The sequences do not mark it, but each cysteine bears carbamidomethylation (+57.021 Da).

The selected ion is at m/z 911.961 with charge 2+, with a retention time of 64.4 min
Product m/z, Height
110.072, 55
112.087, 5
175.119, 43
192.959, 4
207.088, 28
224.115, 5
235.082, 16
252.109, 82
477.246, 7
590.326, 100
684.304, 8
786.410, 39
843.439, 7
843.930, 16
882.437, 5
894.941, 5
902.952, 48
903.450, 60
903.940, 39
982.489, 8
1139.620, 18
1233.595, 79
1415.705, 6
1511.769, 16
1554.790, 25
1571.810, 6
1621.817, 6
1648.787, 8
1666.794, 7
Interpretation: HNPAIEALLHDLSSQR and a sodium ion in place of a proton (+21.982 Da), position not fixed by the fragments, probability 40%
Precursor neutral mass: 1821.907 Da
Matched peaks: 110.072 [imm. H], 112.087 [imm. R-NH3], 175.119 [y1], 224.115 [a2], 235.082 [b2-NH3], 252.109 [b2], 477.246 [y4], 590.326 [y5], 684.304 [b6], 786.410 [y14^2], 843.439 [y15^2], 902.952 [precursor-H2O^2], 903.450 [precursor-NH3^2], 1139.620 [y10], 1233.595 [b11], 1415.705 [b13-H2O], 1554.790 [y14-NH3], 1571.810 [y14], 1648.787 [b15]

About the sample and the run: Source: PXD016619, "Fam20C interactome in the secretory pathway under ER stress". Species sampled: Homo sapiens. The sample: strain: HepG2; material: cells; genotype: FLAG-tagged Fam20C overexpression; extract: anti-FLAG immunoprecipitation, in-gel digest. Digestion protease: trypsin. Instrument: Q Exactive; fragmentation: HCD.